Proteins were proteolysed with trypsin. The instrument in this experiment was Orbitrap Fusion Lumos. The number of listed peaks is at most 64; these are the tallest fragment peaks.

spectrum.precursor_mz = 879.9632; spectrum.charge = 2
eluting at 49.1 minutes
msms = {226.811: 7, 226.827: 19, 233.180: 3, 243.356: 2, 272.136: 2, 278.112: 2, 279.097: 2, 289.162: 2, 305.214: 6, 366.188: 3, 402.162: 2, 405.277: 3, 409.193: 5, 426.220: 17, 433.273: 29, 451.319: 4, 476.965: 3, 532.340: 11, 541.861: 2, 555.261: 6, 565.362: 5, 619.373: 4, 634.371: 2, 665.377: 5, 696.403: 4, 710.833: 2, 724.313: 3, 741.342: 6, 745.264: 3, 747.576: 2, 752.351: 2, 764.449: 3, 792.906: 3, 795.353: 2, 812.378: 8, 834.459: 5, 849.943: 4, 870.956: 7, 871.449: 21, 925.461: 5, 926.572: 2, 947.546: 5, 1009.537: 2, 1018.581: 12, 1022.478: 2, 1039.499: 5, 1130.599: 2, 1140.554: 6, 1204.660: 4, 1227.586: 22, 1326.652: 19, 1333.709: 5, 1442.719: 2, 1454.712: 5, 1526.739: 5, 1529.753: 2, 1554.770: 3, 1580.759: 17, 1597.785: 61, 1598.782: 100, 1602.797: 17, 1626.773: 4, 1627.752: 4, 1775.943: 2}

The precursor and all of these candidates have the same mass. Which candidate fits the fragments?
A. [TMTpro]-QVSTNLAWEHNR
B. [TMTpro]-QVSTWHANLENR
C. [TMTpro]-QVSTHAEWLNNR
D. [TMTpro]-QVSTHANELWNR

It is A, [TMTpro]-QVSTNLAWEHNR. b and y ions matched in the spectrum: 19 for A, 9 for B, 9 for C and 9 for D.

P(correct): 0.99
Ions assigned:
- b_1, 433.273
- y_10, 1227.586
- parent-NH3^2, 871.449
- y_11, 1326.652
- y_3, 426.220
- b_7, 1018.581
- b_2, 532.340
- y_6, 812.378
- parent-H2O^2, 870.956
- cleaved tag, 305.214
- y_9, 1140.554
- y_5, 741.342
- y_4, 555.261
- y_7, 925.461
- b_5, 834.459
- y_8, 1039.499
- b_6, 947.546
- b_9, 1333.709
- y_3-NH3, 409.193
- b_8, 1204.660
- b_3, 619.373
- a_1, 405.277
- y_5-NH3, 724.313
- b_11^2, 792.906
- y_2-NH3, 272.136
- y_8-NH3, 1022.478
- y_6-NH3, 795.353
- y_2, 289.162